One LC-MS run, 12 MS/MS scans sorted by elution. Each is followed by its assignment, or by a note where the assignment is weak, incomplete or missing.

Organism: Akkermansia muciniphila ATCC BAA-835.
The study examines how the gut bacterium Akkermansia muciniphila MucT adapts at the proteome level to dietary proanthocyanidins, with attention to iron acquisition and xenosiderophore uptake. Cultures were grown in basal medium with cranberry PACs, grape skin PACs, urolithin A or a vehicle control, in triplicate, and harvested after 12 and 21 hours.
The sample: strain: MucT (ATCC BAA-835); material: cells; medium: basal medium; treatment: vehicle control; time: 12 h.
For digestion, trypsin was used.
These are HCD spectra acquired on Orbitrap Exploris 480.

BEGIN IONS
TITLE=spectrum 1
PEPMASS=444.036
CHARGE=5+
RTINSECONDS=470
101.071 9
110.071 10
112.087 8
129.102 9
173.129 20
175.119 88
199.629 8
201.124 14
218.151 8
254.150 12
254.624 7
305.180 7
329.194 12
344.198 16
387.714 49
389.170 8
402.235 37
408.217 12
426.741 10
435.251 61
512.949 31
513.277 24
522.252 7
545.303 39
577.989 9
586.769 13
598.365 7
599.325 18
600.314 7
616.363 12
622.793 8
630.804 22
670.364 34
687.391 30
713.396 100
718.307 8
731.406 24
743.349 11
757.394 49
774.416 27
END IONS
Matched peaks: no assignments
Peptide: unidentified

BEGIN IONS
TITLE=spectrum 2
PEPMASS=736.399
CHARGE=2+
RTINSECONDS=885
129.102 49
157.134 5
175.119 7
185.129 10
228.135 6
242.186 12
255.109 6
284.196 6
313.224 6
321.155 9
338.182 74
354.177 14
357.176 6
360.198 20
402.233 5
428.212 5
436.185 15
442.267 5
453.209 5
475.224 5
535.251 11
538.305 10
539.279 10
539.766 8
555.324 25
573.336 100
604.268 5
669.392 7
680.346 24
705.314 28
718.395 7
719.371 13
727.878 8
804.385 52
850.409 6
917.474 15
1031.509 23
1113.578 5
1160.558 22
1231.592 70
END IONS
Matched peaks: 175.119 is y1, 804.385 is y7, 1031.509 is y9, 313.224 is b3, 727.878 is parent-17^2
Peptide: KALQLNAEREGSR
Confidence: 50%
Other candidates: another sequence or form - 50%

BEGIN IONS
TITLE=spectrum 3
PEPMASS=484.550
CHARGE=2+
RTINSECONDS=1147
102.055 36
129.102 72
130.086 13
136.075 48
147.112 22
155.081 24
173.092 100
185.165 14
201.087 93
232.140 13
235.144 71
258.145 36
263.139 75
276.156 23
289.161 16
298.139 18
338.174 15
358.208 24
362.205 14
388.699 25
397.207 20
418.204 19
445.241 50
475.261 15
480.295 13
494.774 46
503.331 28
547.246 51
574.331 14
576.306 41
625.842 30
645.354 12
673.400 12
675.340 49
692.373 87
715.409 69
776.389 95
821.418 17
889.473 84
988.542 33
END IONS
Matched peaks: no assignments
Peptide: none found
Part of the spectrum fits: AEVYVLTKEEGGR (3+, m/z 484.26): 201.087 is b2, 232.140 is y2, 289.161 is y3, 418.204 is y4, 547.246 is y5, 675.340 is y6, 776.389 is y7, 889.473 is y8, 988.542 is y9

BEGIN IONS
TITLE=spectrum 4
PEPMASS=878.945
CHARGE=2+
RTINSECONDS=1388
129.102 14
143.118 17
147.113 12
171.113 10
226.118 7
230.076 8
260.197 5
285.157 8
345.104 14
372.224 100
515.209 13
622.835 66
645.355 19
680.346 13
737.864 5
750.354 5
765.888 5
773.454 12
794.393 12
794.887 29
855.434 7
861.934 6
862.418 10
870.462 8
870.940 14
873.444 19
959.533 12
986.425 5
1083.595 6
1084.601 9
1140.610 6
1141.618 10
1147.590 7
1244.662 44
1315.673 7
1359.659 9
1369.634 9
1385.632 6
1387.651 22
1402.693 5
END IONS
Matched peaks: no assignments
Peptide: unidentified

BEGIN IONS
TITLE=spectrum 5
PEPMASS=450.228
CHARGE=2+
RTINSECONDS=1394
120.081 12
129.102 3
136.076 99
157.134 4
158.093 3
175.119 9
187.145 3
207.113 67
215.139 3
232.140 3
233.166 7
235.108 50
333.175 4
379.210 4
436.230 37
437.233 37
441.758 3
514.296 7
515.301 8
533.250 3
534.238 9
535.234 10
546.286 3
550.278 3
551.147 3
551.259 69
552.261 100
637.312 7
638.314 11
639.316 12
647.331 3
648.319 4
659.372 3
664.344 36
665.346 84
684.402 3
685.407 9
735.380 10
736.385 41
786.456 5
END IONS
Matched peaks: no assignments
Peptide: none found

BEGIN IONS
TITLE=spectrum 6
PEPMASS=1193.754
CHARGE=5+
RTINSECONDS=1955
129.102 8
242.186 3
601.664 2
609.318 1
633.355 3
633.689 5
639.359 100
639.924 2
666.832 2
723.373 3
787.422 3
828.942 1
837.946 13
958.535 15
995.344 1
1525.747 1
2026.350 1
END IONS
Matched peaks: no assignments
Peptide: no confident match

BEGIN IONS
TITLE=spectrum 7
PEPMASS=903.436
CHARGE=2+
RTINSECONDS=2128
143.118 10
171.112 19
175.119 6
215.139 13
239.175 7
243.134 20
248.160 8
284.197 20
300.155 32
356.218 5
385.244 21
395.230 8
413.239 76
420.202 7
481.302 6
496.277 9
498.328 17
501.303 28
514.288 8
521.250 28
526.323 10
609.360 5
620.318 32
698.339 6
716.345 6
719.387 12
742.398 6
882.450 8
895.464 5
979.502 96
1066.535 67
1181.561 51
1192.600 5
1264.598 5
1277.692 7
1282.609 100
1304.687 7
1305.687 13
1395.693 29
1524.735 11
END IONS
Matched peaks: no assignments
Peptide: none found

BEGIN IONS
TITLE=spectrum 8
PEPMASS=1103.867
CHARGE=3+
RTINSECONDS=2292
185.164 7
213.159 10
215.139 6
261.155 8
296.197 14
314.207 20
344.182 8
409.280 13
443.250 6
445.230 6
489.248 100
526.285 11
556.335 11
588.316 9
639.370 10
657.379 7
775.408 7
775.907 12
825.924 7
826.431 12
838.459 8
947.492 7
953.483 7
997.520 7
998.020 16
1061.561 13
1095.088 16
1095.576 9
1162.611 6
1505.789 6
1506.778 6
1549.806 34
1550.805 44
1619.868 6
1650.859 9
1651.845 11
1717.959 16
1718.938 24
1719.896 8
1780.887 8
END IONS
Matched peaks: no assignments
Peptide: unknown
Part of the spectrum fits: VITIETPTGELVDHLVPMNK (2+, m/z 1103.60): 213.159 is b2, 261.155 is y2, 314.207 is b3, 489.248 is y4, 556.335 is b5, 588.316 is y5, 657.379 is b6, 838.459 is y7, 953.483 is y8, 1505.789 is b14, 1549.806 is y14, 1650.859 is y15

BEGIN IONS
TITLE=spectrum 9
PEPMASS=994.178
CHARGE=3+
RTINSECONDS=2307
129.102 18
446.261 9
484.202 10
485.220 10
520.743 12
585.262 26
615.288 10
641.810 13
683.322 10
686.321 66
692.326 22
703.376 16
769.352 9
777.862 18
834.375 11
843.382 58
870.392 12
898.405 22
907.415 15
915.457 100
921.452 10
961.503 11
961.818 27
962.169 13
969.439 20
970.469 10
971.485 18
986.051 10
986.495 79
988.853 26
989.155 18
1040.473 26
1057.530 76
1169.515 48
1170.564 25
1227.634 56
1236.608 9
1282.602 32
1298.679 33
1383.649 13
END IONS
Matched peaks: no assignments
Peptide: unidentified
Part of the spectrum fits: RGDGQTAPDAAELTGNMAGLAAPDWAEGLK (3+, m/z 995.14): 446.261 is y4, 615.288 is b6, 686.321 is b7, 703.376 is y6, 898.405 is b9, 915.457 is y8, 969.439 is b10, 986.495 is y9, 1040.473 is b11, 1057.530 is y10, 1169.515 is b12, 1227.634 is y12, 1282.602 is b13, 1298.679 is y13, 1383.649 is b14

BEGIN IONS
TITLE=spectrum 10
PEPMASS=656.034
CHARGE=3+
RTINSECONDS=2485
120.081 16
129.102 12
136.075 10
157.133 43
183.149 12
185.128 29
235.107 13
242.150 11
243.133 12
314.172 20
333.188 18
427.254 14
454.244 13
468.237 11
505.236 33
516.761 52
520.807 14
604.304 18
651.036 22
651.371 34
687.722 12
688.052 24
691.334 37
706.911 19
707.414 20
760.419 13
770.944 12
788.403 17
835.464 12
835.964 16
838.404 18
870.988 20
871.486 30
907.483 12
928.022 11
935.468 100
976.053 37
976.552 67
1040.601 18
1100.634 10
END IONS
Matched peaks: 760.419 is y16^2, 235.107 is b2, 129.102 is y1-18, 136.075 is imm(Y)
Peptide: YAVIGAGVSGLSMAGMLLKK
Confidence: 55%
Other candidates: another sequence or form - 45%
Probably co-isolated: FILHYNFPPFSVGDTGR (3+, m/z 656.33): 333.188 is y3, 505.236 is y5, 604.304 is y6, 691.334 is y7, 838.404 is y8

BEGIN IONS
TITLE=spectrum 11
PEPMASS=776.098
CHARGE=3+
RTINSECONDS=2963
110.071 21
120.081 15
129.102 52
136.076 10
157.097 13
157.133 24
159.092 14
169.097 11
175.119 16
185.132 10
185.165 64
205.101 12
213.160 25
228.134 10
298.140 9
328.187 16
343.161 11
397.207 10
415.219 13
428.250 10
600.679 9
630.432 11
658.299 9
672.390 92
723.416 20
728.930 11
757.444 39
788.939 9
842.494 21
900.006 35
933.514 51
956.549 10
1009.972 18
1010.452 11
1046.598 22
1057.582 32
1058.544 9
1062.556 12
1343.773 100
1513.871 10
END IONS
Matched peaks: 175.119 is y1, 900.006 is y17^2, 956.549 is y18^2, 1057.582 is y20^2, 213.160 is b2, 328.187 is b3, 415.219 is b4, 397.207 is b4-18, 185.165 is a2, 228.134 is GLG internal, 343.161 is DGLG internal
Peptide: LVDSLDGLGLPSLAGMDK(ac)LTLR
Confidence: 45%
Other candidates: another sequence or form - 55%

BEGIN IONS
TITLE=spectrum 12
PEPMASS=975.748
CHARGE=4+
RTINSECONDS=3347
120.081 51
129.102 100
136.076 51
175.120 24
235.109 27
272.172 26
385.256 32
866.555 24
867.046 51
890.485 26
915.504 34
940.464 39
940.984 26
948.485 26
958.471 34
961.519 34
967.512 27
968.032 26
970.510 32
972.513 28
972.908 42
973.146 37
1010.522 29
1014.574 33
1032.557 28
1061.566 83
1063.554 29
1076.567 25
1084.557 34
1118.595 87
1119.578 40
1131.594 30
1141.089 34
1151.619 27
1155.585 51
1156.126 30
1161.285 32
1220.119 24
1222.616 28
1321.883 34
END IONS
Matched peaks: 175.120 is y1, 272.172 is y2, 385.256 is y3, 915.504 is y8, 1014.574 is y9, 940.464 is b16^2, 120.081 is b2-18^2, 136.076 is imm(Y)
Peptide: KQPLNDTNTHFINNLEWTIYADGTVVCQSVLLPR
Confidence: 60%
Other candidates: another sequence or form - 40%